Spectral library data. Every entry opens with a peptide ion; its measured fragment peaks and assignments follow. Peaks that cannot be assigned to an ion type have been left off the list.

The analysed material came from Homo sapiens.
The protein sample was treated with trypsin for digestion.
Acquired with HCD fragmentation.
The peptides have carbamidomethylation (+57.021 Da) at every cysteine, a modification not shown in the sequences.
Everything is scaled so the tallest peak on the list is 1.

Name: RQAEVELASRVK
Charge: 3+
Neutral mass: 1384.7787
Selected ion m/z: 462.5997
102.055	0.474 E immonium
129.102	0.315 y1-H2O
130.086	0.132 y1-NH3
147.113	0.175 y1
201.123	0.073 internal-EV-CO
229.116	0.064 internal-EV
243.127	0.075 b4++
280.679	0.132 y5++
337.220	0.135 y6++
356.203	0.167 b3
392.737	0.125 y7-H2O++
457.252	0.100 a4
485.245	0.894 b4
489.314	0.446 y4
556.320	0.124 a5
560.351	1.000 y5
570.811	0.069 b10++
584.314	0.709 b5
673.434	0.583 y6
685.361	0.118 a6
713.356	0.900 b6
784.465	0.112 y7-H2O
802.477	0.246 y7
826.438	0.111 b7
Chance of being right: 99%

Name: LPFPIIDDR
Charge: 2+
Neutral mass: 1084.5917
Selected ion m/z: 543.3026
120.081	0.238 F immonium
175.119	0.154 y1
183.149	0.322 a2
211.144	0.371 b2
217.133	0.347 internal-PF-CO
245.128	0.165 internal-PF
273.119	0.011 y2-NH3
290.145	0.300 y2
324.228	0.019 internal-PII
340.202	0.013 b3-H2O
358.212	0.066 b3
364.700	0.289 y6++
405.174	0.034 y3
438.234	0.058 y7++
439.254	0.053 internal-PIID
455.266	0.017 b4
486.761	0.039 y8++
518.256	0.139 y4
554.282	0.020 internal-PIIDD
631.340	0.115 y5
711.366	0.022 y6-NH3
728.393	1.000 y6
857.444	0.011 y7-H2O
875.460	0.279 y7
972.515	0.092 y8
Chance of being right: 99%

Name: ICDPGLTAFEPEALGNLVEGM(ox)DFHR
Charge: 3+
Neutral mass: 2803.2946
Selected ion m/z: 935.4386
120.081	0.255 F immonium
155.081	0.346 internal-PG
175.119	0.391 y1
227.102	0.317 internal-EP
246.127	0.288 a2
268.165	0.462 internal-PGL
270.108	0.305 internal-DPG
274.121	0.778 b2
276.064	1.000 internal-CD
298.139	0.885 internal-PEA
369.213	0.234 internal-PGLT
389.148	0.977 b3
440.249	0.234 internal-PGLTA
459.246	0.406 y3
543.222	0.284 b5
656.306	0.440 b6
714.330	0.258 y6-CH4SO
757.353	0.218 b7
778.329	0.584 y6
843.373	0.358 y7-CH4SO
850.905	0.545 y15++
851.406	0.719 y15++ isotope
907.369	0.764 y7
942.443	0.313 y8-CH4SO
1006.439	0.568 y8
1104.502	0.210 b10
1208.583	0.266 y22++
1209.084	0.705 y22++ isotope
1226.590	0.286 y11-CH4SO
1290.589	0.571 y11
1636.806	0.257 y15-CH4SO
1700.805	0.456 y15
1701.807	0.519 y15 isotope
Chance of being right: 99%

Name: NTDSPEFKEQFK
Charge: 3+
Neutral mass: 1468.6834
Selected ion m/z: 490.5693
102.055	0.118 E immonium
120.081	0.340 F immonium
129.102	1.000 y1-H2O
130.086	0.296 y1-NH3
147.113	0.514 y1
188.103	0.179 a2
199.072	0.103 b2-NH3
413.726	0.115 y6++
469.245	0.107 y7-H2O++
526.774	0.700 y8++
533.269	0.102 y4-H2O
551.281	0.192 y4
570.289	0.417 y9++
679.380	0.127 y5
826.445	0.208 y6
955.484	0.106 y7
Chance of being right: 99%